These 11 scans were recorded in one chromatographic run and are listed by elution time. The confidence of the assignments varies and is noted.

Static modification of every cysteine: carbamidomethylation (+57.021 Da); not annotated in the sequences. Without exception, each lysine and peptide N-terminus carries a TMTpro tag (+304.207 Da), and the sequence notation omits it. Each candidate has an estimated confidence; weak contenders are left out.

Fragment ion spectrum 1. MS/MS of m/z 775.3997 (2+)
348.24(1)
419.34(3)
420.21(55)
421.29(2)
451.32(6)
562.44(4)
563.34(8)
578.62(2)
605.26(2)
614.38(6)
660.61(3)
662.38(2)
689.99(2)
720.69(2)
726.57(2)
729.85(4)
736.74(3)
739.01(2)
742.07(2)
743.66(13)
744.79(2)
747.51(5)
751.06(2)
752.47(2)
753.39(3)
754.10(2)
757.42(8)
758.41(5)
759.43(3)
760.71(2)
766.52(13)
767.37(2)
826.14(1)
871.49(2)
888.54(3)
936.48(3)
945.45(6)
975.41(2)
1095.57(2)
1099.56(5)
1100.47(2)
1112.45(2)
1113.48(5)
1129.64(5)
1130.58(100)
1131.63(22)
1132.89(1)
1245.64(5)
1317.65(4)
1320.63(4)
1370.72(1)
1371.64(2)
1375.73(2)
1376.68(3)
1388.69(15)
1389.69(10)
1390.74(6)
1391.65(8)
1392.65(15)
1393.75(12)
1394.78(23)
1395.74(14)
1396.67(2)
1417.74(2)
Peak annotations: y1 +K (451.32) | y2 +Y (614.38) | y4 +NC (888.54) | y5 +G (945.45) | y7 +GQ (1130.58) | b1 +N[Deamidated] (420.21) | b3 +GQ (605.26) | b4 +G (662.38) | b6 +NC (936.48) | b7 +Y (1099.56) | y3-NH3 (757.42) | y7-NH3 (1113.48) | p-H2O++ (766.52) | b1 M+1 (421.29) | b7 M+1 (1100.47) | y7 M+1 (1131.63)
First choice: N[Deamidated]GQGNCYK
Match probability: 0.95
Share of listed intensity explained: 52%
Cleavages seen: 5 of 7
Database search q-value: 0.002
Precursor neutral mass: 1548.785 Da

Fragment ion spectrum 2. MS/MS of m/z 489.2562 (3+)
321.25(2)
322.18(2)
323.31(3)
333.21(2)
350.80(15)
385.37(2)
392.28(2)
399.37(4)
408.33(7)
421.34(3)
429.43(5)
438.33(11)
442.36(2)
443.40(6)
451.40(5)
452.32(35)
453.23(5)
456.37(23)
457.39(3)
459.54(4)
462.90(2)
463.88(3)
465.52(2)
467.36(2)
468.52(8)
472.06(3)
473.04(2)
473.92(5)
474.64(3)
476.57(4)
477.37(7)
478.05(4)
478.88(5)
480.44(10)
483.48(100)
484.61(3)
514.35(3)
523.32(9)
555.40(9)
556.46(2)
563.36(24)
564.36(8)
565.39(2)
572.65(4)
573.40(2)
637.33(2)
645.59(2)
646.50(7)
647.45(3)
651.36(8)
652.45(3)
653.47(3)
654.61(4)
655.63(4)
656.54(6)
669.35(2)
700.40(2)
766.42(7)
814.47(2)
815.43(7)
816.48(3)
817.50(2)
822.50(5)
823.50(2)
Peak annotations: y2 +FR (322.18) | y3 +V (421.34) | y5 +AA (563.36) | y6 +H (700.40) | y6++ (350.80) | y7 +N[Deamidated] (815.43) | b1 +S (392.28) | b3 +MQ (651.36) | b4 +N[Deamidated] (766.42) | b5++ +H (452.32) | b2 or b7++ (523.32) | p-H2O+++ (483.48) | y5 M+1 (564.36) | b3 M+1 (652.45) | y7 M+1 (816.48)
First choice: SMQN[Deamidated]HAAVFR
Match probability: 0.98
Share of listed intensity explained: 51%
Cleavages seen: 6 of 9
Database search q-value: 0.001
Precursor neutral mass: 1464.747 Da

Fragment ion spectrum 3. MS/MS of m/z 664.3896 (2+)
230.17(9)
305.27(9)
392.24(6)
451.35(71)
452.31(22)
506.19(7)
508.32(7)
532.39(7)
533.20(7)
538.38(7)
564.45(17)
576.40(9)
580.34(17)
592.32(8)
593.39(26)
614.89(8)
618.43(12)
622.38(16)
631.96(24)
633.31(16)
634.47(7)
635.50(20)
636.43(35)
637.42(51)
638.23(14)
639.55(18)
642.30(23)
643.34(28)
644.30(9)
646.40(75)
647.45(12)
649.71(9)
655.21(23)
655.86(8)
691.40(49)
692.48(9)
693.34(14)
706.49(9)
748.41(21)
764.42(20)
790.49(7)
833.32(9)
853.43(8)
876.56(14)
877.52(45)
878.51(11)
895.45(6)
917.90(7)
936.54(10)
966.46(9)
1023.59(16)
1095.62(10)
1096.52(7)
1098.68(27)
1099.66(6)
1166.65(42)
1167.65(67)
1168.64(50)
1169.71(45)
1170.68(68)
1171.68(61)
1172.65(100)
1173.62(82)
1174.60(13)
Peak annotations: y1 +K (451.35) | y2 +E (580.34) | y5 +GTD (853.43) | y6 +I (966.46) | b3 +GIG (532.39) | b4 +T (633.31) | b5 +D (748.41) | b6 +E (877.52) | p-H2O++ (655.21) | y1 M+1 (452.31) | b4 M+1 (634.47) | b6 M+1 (878.51)
First choice: GIGTDEK
Match probability: 0.35
Other possibilities: GTLN[Deamidated]GEK (prob. 0.35)
The evidence is split between these peptides.
Precursor neutral mass: 1326.765 Da

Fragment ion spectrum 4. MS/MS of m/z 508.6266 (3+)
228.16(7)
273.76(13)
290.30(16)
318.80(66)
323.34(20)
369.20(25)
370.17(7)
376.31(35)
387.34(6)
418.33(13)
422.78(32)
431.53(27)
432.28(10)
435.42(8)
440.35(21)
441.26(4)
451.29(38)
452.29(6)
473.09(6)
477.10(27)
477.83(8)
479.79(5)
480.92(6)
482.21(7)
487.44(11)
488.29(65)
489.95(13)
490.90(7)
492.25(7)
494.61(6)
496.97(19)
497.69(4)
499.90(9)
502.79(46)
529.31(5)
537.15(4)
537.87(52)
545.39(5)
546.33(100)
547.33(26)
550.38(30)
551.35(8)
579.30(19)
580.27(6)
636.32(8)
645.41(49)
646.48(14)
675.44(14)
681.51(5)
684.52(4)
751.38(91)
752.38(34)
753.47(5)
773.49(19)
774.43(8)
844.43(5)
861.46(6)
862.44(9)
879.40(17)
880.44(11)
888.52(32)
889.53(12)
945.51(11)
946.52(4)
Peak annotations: y3 +GHR (369.20) | y4 +I (482.21) | y5 +P (579.30) | y5++ (290.30) | y6 +G (636.32) | y6++ (318.80) | y7 +N[Deamidated] (751.38) | y7++ (376.31) | y8 +Q (879.40) | y8++ (440.35) | y9++ +V (489.95) | b1 +L (418.33) | b2 +Q (546.33) | b2++ (273.76) | b3 +V (645.41) | b3++ (323.34) | b4 +Q (773.49) | b5 +N[Deamidated] (888.52) | b6 +G (945.51) | b10++ (675.44) | y8-NH3 (862.44) | b2-NH3 (529.31) | p-H2O+++ (502.79) | y3 M+1 (370.17) | b2 M+1 (547.33) | y5 M+1 (580.27) | b3 M+1 (646.48) | y7 M+1 (752.38) | b4 M+1 (774.43) | y8 M+1 (880.44) | b5 M+1 (889.53) | b6 M+1 (946.52)
First choice: LQVQN[Deamidated]GPIGHR
Match probability: 0.99
Share of listed intensity explained: 64%
Cleavages seen: 9 of 10
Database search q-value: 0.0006
Precursor neutral mass: 1522.858 Da

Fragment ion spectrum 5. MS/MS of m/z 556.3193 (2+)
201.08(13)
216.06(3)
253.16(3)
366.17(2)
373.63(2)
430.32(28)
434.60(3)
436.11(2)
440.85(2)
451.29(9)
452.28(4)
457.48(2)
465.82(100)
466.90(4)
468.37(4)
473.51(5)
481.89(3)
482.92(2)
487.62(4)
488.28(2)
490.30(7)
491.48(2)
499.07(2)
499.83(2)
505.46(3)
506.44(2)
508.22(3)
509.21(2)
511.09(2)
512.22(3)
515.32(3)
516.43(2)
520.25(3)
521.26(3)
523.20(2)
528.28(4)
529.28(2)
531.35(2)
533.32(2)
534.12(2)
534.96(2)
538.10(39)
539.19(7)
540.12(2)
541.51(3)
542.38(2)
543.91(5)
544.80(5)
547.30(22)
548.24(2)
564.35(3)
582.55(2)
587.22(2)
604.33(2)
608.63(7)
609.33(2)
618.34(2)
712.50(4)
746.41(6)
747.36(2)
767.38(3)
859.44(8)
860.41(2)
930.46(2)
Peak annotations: y2 +AY (253.16) | y3 +L (366.17) | b5 (746.41) | b6 +L (859.44) | b5 M+1 (747.36) | b6 M+1 (860.41)
First choice: ELAGALAY
Match probability: 0.85
Share of listed intensity explained: 6%
Cleavages seen: 2 of 7
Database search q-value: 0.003
Precursor neutral mass: 1110.624 Da

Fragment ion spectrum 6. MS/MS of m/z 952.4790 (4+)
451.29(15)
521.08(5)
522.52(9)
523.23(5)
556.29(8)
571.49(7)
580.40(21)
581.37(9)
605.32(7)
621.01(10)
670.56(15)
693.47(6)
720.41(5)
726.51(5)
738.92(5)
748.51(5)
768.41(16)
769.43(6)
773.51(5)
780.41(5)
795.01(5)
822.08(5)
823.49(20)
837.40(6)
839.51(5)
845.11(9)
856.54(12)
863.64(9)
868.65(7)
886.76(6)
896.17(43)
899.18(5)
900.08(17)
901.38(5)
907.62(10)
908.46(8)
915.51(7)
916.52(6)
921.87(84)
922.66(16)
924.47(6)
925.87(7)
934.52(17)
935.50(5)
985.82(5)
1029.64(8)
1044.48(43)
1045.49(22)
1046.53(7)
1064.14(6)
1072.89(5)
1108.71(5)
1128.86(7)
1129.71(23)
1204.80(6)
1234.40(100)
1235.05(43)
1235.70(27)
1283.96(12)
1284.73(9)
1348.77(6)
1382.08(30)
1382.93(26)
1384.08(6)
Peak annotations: y22++ (1234.40) | y23++ +V (1283.96) | y23+++ (856.54) | y25++ +PV (1382.08) | y25+++ (921.87) | b3 +DGQ (605.32) | b4 +Y (768.41) | b5 +F (915.51) | b6 +E (1044.48) | b8++ +PV (621.01) | b9++ +V (670.56) | b4 M+1 (769.43) | b6 M+1 (1045.49)
First choice: DGQYFEPVVPLPDLVEVSSGEENEQVVFSHR at M+1
Match probability: 0.40
Precursor neutral mass: 3805.887 Da (M+1 peak)

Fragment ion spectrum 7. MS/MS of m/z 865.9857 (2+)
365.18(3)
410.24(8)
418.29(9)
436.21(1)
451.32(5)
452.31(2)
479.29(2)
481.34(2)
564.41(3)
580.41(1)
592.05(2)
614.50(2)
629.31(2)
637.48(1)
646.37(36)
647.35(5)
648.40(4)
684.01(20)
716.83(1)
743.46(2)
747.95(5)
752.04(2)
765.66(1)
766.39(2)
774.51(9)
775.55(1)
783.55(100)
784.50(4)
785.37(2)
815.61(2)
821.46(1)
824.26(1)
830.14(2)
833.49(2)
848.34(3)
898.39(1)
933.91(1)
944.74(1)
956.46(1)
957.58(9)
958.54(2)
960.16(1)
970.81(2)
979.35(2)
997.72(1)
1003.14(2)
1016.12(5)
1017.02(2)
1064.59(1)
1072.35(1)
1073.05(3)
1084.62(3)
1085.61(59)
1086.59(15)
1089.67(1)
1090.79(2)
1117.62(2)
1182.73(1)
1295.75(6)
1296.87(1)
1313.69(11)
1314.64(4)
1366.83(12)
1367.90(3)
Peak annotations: y3 +QAF (365.18) | y6 +PLA (646.37) | y7 +Q (774.51) | y10 +EDV (1117.62) | y12 +PV (1313.69) | b1 +L (418.29) | b4 +PVE (743.46) | b6 +DV (957.58) | b7 +Q (1085.61) | b8 +P (1182.73) | b10 +LA (1366.83) | y6 M+1 (647.35) | y7 M+1 (775.55) | b6 M+1 (958.54) | b7 M+1 (1086.59) | y12 M+1 (1314.64) | b10 M+1 (1367.90)
First choice: LPVEDVQPLAQAF
Match probability: 0.99
Share of listed intensity explained: 45%
Cleavages seen: 7 of 12
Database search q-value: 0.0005
Precursor neutral mass: 1729.957 Da

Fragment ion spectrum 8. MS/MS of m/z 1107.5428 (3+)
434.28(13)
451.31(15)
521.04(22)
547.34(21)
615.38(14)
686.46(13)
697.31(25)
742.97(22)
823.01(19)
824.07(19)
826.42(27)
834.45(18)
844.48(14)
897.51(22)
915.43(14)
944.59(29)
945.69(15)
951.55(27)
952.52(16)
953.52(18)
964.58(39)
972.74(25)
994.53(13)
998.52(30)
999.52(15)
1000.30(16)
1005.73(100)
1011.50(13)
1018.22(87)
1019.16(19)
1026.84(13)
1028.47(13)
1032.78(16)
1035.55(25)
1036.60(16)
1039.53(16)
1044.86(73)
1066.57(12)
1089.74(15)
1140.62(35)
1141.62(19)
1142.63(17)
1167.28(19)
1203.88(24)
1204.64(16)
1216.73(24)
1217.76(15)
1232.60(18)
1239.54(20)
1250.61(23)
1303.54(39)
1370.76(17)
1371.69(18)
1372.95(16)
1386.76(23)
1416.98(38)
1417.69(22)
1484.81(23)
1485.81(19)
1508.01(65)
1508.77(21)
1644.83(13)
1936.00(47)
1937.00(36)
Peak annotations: y9 (944.59) | y11 +PV (1140.62) | b1 +E (434.28) | b2 +I (547.34) | b10 (1371.69) | b11 +L (1484.81) | b12 +C (1644.83) | b20++ (1303.54) | b22++ +NL (1416.98) | y12-H2O (1250.61) | b15-H2O++ (1018.22) | b24-H2O++ (1508.01) | b14++ or b6-H2O (953.52) | y9 M+1 (945.69) | y11 M+1 (1141.62) | b11 M+1 (1485.81)
First choice: EIPDPDSAELLCCTFQPVNNNLTVVGN
Match probability: 0.90
Share of listed intensity explained: 30%
Cleavages seen: 9 of 26
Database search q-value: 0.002
Precursor neutral mass: 3319.607 Da

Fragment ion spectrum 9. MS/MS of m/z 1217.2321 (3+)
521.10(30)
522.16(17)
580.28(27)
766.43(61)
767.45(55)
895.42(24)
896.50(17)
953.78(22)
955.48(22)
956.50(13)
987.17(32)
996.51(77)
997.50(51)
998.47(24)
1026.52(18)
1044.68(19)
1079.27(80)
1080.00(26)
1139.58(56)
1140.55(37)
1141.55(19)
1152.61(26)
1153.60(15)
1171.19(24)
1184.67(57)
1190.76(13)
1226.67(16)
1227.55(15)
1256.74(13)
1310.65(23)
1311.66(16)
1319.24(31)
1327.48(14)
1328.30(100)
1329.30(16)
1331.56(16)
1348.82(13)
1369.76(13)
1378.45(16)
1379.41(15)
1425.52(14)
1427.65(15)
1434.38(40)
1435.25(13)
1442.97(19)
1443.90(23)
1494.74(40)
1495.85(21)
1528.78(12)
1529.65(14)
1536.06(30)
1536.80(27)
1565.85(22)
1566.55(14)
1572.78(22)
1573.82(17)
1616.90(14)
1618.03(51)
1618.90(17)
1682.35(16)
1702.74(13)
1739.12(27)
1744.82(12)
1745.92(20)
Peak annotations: y4 (580.28) | y5 +W (766.43) | y6 +E (895.42) | y7 +T (996.51) | y9 +GV (1152.61) | y11 +TG (1310.65) | y13 +DF (1572.78) | y16++ +GFE (953.78) | y29++ (1566.55) | b6 (955.48) | b7 +A (1026.52) | b8 +L (1139.58) | b9 +S (1226.67) | b12 +GGS (1427.65) | b13 +T (1528.78) | b15 +SE (1744.82) | b24++ (1327.48) | b25++ +T (1378.45) | b26++ +E (1442.97) | b27++ +W (1536.06) | y6 M+1 (896.50) | b6 M+1 (956.50) | y7 M+1 (997.50) | b8 M+1 (1140.55) | y9 M+1 (1153.60) | b9 M+1 (1227.55) | y11 M+1 (1311.66) | y13 M+1 (1573.82)
First choice: VN[Deamidated]GSYEALSGGSTSEGFEDFTGGVTEWYELR
Match probability: 0.90
Share of listed intensity explained: 42%
Cleavages seen: 15 of 30
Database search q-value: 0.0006
Precursor neutral mass: 3648.674 Da

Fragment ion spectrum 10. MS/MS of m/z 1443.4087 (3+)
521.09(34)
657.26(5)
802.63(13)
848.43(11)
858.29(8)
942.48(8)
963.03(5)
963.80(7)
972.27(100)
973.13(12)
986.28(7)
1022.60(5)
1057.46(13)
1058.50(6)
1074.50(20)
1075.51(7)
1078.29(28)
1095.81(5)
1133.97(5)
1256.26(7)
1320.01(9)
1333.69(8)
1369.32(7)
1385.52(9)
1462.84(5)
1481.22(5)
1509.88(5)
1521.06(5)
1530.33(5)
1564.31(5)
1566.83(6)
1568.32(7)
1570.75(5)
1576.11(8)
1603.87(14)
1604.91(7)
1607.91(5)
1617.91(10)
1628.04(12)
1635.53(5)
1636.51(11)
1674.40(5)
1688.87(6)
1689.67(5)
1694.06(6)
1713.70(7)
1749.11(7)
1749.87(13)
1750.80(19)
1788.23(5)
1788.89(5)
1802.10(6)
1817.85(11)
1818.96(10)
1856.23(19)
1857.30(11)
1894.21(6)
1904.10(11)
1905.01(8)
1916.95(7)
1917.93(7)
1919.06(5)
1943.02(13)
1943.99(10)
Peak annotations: y8 (848.43) | y10 +PE (1074.50) | y12 +PK (1603.87) | y12++ (802.63) | y15 +PNQ (1943.02) | y15++ (972.27) | y17++ +PD (1078.29) | y21++ (1320.01) | y28++ (1750.80) | b5 (942.48) | b6 +D (1057.46) | b8 +FE (1333.69) | b11 +ELL (1688.87) | b12 +E (1817.85) | b13 +V (1916.95) | b6 M+1 (1058.50) | y10 M+1 (1075.51) | y12 M+1 (1604.91) | b12 M+1 (1818.96) | b13 M+1 (1917.93) | y15 M+1 (1943.99)
First choice: EFFVDDFEELLEVQQPDPNQPKPEGSETSVLR at M+1
Match probability: 0.85
Share of listed intensity explained: 49%
Cleavages seen: 12 of 31
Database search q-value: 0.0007
Precursor neutral mass: 4327.204 Da (M+1 peak)

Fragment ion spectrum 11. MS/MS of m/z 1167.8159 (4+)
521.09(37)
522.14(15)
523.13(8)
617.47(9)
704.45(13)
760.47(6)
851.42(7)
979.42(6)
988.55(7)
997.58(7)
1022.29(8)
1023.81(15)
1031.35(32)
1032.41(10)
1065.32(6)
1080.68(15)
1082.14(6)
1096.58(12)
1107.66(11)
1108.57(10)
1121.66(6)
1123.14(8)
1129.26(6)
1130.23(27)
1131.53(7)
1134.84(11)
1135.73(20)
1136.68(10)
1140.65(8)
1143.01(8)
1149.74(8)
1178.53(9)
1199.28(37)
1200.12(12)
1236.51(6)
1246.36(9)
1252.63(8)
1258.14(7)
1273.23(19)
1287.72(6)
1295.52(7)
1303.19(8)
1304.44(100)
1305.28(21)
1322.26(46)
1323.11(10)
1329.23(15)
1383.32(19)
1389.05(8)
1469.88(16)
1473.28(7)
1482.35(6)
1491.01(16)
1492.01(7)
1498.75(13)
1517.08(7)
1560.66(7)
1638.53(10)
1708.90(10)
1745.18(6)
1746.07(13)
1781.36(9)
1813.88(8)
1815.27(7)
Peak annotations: y5 (617.47) | y6 +S (704.45) | y7 +F (851.42) | y8 +Q (979.42) | y9 +Q (1107.66) | y10 +A (1178.53) | y18++ (1031.35) | y24++ (1389.05) | y31++ (1815.27) | b9 (1252.63) | b18++ (1199.28) | b20++ +PL (1304.44) | b26++ (1638.53) | b8-H2O (1121.66)
First choice: EAAYN[Deamidated]AITLPEEFHDFDQPLPDLDDIDVAQQFSLNQSR at M+1
Match probability: 0.85
Share of listed intensity explained: 31%
Cleavages seen: 12 of 37
Precursor neutral mass: 4667.234 Da (M+1 peak)

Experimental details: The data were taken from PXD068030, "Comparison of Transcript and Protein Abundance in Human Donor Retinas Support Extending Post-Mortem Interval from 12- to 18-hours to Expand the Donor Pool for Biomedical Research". The specimen is from Homo sapiens. Experimental condition: material: retina (macular punch inferior to fovea); mixed in multiplex: post-mortem interval 12 h and 18 h, 7 donors; fraction: high pH fraction 22% acetonitrile. The peptides come from proteins digested with trypsin. Instrument: Orbitrap Eclipse, CID. Low-resolution MS/MS; allow 0.5 m/z on fragment masses.